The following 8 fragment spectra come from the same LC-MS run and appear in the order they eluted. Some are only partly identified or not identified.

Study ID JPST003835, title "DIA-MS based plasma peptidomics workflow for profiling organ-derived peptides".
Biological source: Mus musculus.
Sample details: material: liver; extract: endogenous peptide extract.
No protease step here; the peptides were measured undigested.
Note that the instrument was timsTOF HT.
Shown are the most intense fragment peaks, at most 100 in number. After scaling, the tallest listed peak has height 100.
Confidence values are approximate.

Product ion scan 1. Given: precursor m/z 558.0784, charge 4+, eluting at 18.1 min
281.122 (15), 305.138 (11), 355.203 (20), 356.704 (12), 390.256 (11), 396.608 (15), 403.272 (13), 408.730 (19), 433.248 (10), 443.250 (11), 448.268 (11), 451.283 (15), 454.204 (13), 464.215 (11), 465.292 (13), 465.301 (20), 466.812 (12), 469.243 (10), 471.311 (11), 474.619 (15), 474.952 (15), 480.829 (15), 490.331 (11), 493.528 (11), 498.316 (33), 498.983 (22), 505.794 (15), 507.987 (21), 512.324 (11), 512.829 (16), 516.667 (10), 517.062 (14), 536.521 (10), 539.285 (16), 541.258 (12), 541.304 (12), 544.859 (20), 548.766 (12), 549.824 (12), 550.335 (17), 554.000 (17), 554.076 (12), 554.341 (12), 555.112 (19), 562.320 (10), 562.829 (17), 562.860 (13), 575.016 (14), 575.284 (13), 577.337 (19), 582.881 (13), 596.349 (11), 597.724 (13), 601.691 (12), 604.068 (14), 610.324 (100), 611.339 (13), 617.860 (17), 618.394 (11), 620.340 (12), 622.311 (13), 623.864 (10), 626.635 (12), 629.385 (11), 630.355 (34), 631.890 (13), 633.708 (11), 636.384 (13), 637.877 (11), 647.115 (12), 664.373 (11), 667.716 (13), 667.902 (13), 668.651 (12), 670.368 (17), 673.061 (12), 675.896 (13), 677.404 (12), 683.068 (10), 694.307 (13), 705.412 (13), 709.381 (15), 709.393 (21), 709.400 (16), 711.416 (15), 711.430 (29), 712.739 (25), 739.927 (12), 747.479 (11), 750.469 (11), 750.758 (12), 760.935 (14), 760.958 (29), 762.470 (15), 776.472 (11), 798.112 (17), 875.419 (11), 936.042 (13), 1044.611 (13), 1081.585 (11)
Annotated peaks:
* 355.203 = y6 2+
* 474.619 = b12 3+
* 474.952 = b12 3+ 13C
* 544.859 = b9 2+
* 610.324 = y5
* 618.394 = b10 2+
* 630.355 = y16 3+
* 673.061 = y17 3+
* 675.896 = b11 2+
* 709.393 = y6
* 711.416 = b12 2+
* 760.958 = b13 2+
Sequences that fit:
* VLKHRINVKFDAVVGYKDK - 90%
Monoisotopic mass: 2228.2794 Da | Source protein: Estradiol 17-beta-dehydrogenase 11 (Hsd17b11, Q9EQ06) | Protein positions: 280-298

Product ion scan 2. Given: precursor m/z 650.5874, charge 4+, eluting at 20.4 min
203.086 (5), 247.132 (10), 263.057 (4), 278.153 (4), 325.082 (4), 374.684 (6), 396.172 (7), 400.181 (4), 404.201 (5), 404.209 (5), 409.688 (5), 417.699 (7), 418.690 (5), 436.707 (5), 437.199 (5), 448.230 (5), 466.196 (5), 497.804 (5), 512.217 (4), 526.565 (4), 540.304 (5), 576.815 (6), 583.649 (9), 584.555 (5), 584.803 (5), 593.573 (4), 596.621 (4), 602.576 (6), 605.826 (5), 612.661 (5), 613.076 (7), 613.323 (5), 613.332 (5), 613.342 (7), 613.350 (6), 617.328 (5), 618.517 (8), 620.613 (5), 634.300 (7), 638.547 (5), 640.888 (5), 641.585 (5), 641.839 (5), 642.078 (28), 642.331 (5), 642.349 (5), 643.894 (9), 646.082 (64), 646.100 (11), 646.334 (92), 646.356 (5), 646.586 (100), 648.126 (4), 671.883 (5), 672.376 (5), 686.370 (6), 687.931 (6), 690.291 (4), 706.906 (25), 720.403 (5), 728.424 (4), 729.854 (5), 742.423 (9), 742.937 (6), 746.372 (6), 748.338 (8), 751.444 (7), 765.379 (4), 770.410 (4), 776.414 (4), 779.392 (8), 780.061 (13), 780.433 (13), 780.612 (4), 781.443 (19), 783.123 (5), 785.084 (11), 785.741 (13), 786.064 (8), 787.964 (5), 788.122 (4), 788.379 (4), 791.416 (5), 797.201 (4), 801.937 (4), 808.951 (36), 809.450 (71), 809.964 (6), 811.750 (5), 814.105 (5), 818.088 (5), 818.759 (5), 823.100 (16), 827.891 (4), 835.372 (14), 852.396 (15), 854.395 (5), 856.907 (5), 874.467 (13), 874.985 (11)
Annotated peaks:
* 247.132 = y2
* 417.699 = b8-H2O 2+
* 512.217 = b10-NH3 2+
* 634.300 = b6-NH3
* 646.082 = parent-H2O 4+
* 646.334 = parent-NH3 4+
* 646.586 = parent-NH3 4+ 13C
* 706.906 = y13 2+
* 748.338 = b7-NH3
* 765.379 = b7
* 780.433 = y14 2+
* 785.084 = b22 3+
* 808.951 = y15 2+
* 835.372 = b8-NH3
* 852.396 = b8
* 874.467 = y16 2+
Sequences that fit:
* QPRGPDNSMGFGAERKIRQAGVID - 90%
Monoisotopic mass: 2598.3085 Da | Source protein: Cold shock domain-containing protein E1 (Csde1, Q91W50) | Protein positions: 775-798

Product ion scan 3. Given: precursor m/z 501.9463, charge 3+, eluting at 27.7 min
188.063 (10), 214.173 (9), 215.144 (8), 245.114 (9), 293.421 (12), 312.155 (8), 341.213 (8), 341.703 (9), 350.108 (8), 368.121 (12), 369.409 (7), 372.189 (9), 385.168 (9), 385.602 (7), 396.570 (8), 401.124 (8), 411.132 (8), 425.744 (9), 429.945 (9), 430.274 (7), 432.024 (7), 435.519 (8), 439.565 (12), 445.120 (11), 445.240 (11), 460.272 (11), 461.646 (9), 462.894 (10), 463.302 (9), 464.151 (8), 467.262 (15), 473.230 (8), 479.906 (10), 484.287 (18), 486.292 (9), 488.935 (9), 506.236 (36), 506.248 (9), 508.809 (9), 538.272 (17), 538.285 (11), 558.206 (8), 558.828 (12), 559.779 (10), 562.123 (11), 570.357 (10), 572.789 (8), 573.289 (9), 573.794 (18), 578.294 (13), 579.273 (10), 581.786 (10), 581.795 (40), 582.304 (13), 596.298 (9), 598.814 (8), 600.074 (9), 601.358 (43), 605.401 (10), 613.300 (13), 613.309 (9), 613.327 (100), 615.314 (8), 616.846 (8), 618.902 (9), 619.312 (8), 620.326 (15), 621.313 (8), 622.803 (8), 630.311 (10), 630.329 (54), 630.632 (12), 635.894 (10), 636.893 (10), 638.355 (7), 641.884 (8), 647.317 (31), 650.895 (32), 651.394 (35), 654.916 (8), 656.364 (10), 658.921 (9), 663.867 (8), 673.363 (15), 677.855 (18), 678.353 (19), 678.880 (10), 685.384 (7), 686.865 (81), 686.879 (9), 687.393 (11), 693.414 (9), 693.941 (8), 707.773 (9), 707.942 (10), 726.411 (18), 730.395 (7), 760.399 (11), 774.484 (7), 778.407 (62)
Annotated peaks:
* 467.262 = b4-NH3
* 484.287 = b4
* 538.285 = b9 2+
* 572.789 = b10-H2O 2+
* 573.289 = b10-NH3 2+
* 581.795 = b10 2+
* 596.298 = b5-NH3
* 613.327 = b5
* 621.313 = b11-H2O 2+
* 630.329 = b11 2+
* 647.317 = PDHSPL internal
* 677.855 = b12-H2O 2+
* 678.353 = b12-NH3 2+
* 686.865 = b12 2+
* 726.411 = b6
* 760.399 = y7-H2O
* 778.407 = y7
Sequences that fit:
* KQLNELPDHSPLL - 99%
Monoisotopic mass: 1502.8093 Da | Source protein: Alpha-tocopherol transfer protein (Ttpa, Q8BWP5) | Protein positions: 12-24

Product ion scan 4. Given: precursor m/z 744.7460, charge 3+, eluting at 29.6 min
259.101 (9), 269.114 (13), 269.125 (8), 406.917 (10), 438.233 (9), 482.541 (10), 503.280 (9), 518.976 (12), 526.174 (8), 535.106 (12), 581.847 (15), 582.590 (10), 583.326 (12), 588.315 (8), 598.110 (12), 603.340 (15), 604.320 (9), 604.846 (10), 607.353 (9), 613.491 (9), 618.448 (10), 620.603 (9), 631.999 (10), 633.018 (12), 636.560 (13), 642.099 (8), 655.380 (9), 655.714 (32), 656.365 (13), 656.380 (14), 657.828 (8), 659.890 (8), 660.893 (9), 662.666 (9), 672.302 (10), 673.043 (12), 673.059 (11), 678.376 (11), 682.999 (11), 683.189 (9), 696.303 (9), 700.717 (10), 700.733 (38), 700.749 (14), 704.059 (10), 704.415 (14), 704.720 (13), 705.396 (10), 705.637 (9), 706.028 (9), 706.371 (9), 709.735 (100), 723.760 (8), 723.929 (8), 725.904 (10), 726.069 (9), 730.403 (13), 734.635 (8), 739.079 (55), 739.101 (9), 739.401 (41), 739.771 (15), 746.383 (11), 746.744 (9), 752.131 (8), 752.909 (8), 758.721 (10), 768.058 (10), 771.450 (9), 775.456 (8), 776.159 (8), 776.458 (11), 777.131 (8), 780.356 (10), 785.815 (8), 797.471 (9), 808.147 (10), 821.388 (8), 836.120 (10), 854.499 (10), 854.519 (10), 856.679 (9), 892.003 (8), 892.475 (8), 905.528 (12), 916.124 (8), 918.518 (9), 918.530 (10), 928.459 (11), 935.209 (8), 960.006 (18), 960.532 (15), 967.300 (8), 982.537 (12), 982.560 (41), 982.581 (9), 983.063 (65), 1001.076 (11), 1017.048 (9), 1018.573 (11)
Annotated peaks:
* 269.114 = y2
* 603.340 = b10 2+
* 659.890 = b11 2+
* 723.929 = b12 2+
* 739.079 = parent-NH3 3+
* 797.471 = b13 2+
* 918.530 = b15 2+
* 960.006 = y15 2+
* 982.560 = b16 2+
* 983.063 = b16 2+ 13C
Sequences that fit:
* TVLHKVKDFHLKFLEQYS - 90%
Monoisotopic mass: 2231.2103 Da | Source protein: Alanine aminotransferase 2 (Gpt2, Q8BGT5) | Protein positions: 505-522

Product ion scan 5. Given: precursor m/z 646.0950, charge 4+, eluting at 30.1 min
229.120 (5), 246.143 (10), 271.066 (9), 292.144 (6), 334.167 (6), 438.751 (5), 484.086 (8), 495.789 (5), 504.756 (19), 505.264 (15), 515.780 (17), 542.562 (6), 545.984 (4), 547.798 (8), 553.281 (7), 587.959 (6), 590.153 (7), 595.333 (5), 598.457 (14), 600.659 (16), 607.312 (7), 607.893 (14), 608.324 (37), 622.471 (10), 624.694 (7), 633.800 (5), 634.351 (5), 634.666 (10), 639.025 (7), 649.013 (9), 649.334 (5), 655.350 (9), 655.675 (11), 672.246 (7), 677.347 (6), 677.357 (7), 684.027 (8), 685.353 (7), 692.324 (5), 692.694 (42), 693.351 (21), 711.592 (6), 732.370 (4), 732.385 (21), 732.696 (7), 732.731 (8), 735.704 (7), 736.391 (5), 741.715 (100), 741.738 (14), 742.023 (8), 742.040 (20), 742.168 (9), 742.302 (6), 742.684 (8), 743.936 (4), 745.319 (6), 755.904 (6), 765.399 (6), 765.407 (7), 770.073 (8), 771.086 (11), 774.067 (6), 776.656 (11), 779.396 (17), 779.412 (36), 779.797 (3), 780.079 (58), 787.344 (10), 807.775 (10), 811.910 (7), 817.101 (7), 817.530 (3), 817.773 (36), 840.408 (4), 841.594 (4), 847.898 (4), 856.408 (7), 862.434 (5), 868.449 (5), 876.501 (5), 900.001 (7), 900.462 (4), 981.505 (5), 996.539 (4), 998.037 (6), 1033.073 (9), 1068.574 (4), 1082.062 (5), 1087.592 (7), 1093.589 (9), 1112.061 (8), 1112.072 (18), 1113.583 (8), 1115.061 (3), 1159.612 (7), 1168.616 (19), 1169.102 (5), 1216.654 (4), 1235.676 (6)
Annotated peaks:
* 229.120 = y2-NH3
* 246.143 = y2
* 438.751 = b8 2+
* 608.324 = b11 2+
* 649.334 = b6-NH3
* 692.694 = b20 3+
* 741.715 = b21 3+
* 755.904 = b14 2+
* 779.412 = b22 3+
* 817.101 = b23 3+
* 876.501 = b8
* 981.505 = b19 2+
* 1087.592 = b10
* 1112.061 = b21 2+
* 1159.612 = b22-H2O 2+
* 1168.616 = b22 2+
* 1216.654 = b23-NH3 2+
Sequences that fit:
* MALGHRPIPNQPPTAAHTANFLLN - 90%
Monoisotopic mass: 2580.3383 Da | Source protein: ATP-citrate synthase (Acly, Q91V92) | Protein positions: 417-440

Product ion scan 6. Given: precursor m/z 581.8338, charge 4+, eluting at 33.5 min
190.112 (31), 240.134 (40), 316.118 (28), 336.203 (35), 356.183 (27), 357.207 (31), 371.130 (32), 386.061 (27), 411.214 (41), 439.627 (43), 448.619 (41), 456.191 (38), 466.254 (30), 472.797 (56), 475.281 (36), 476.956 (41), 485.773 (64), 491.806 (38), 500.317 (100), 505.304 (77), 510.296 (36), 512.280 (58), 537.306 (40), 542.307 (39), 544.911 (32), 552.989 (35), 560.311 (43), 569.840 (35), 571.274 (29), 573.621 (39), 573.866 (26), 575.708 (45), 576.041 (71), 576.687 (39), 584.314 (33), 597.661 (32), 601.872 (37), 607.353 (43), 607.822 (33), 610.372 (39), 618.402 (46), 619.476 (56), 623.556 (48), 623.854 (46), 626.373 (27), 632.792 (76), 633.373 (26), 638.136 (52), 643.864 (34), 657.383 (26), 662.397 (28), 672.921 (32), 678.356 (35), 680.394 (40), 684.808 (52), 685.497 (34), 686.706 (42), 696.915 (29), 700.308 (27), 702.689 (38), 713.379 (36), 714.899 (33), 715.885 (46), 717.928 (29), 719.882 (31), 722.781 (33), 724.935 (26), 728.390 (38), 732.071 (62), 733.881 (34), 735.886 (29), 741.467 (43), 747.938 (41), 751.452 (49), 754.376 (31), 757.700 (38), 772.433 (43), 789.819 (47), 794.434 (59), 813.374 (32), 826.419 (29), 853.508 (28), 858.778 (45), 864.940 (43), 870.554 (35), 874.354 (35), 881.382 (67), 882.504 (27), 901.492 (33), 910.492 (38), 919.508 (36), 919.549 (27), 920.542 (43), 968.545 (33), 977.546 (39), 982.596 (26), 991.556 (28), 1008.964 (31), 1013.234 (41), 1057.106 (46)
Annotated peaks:
* 491.806 = y9 2+
* 500.317 = y5
* 719.882 = b14-NH3 2+
* 724.935 = y13-NH3 2+
* 728.390 = b8
* 741.467 = y7
* 882.504 = y16-NH3 2+
* 919.549 = y17 2+
* 982.596 = y9
Sequences that fit:
* IAGNMGLAMKLQNLQLQPGKAK - 60%

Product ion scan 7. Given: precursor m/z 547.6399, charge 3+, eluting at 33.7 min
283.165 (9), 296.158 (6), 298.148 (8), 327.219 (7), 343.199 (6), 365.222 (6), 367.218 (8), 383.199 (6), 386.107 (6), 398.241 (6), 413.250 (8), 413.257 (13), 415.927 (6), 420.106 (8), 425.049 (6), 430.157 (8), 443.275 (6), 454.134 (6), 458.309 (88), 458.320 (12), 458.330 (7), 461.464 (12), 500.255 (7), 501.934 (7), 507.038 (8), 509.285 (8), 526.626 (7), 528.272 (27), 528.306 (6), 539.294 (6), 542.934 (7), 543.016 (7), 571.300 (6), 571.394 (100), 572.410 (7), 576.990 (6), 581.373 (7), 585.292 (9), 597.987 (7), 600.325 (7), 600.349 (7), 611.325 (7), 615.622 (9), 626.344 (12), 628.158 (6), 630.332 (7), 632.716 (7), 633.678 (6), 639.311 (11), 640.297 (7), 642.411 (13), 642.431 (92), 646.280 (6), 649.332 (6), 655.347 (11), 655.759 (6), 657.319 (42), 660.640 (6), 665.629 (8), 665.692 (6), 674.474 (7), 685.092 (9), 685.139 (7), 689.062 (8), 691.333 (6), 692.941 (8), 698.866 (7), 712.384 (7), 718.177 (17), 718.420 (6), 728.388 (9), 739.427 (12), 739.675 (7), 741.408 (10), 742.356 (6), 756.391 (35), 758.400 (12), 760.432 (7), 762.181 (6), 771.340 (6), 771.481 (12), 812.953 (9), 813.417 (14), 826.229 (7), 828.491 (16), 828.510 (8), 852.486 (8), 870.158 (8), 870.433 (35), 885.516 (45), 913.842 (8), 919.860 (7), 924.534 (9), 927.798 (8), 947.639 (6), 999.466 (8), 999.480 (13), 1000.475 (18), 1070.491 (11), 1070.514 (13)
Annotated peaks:
* 413.250 = b4
* 430.157 = NADE internal
* 458.309 = y4
* 528.272 = b5
* 571.394 = y5
* 639.311 = b6-H2O
* 640.297 = b6-NH3
* 642.431 = y6
* 657.319 = b6
* 698.866 = b14 2+
* 756.391 = b7
* 771.481 = y7
* 813.417 = b8
* 828.491 = y8
* 870.433 = b9
* 885.516 = y9
* 999.480 = b10
* 1070.514 = b11
Sequences that fit:
* KVNADEVGGEALGRLL - 99%
Monoisotopic mass: 1639.8893 Da | Source protein: Beta-globin (Hbb-bs, A8DUK4) | Protein positions: 18-33

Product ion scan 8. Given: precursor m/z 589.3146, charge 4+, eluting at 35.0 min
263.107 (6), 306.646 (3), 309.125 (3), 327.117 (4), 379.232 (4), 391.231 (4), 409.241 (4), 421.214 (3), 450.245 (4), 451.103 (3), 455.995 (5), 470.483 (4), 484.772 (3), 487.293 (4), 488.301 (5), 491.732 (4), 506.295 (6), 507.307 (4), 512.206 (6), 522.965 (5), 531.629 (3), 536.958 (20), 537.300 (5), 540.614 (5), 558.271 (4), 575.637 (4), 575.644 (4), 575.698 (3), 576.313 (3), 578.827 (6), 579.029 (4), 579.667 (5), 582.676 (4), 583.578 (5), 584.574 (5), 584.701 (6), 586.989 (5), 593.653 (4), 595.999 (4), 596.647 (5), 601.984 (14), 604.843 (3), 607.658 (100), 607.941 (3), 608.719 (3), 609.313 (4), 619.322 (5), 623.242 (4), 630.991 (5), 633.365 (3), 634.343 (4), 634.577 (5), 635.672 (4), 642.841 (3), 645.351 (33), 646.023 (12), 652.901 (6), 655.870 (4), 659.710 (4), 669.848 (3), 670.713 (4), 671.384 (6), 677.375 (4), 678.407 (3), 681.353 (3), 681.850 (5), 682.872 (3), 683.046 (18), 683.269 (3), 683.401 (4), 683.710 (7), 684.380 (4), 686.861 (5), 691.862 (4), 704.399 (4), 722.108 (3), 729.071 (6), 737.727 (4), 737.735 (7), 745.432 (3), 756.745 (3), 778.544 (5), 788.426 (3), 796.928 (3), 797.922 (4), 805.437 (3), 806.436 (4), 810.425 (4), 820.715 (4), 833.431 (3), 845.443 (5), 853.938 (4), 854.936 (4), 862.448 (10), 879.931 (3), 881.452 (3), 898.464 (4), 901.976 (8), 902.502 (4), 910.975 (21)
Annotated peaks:
* 409.241 = y6 2+
* 421.214 = b4
* 487.293 = y7 2+
* 536.958 = y13 3+
* 607.658 = y15 3+
* 645.351 = y16 3+
* 681.353 = y11-H2O 2+
* 681.850 = y11-NH3 2+
* 683.046 = y17 3+
* 704.399 = y5
* 853.938 = y14-NH3 2+
* 862.448 = y14 2+
* 881.452 = b16-H2O 2+
* 901.976 = y15-H2O 2+
* 910.975 = y15 2+
Sequences that fit:
* SGYLLPDTKAYGDRIERMLR - 90%
Monoisotopic mass: 2353.2212 Da | Source protein: Endoplasmin (Hsp90b1, P08113) | Protein positions: 725-744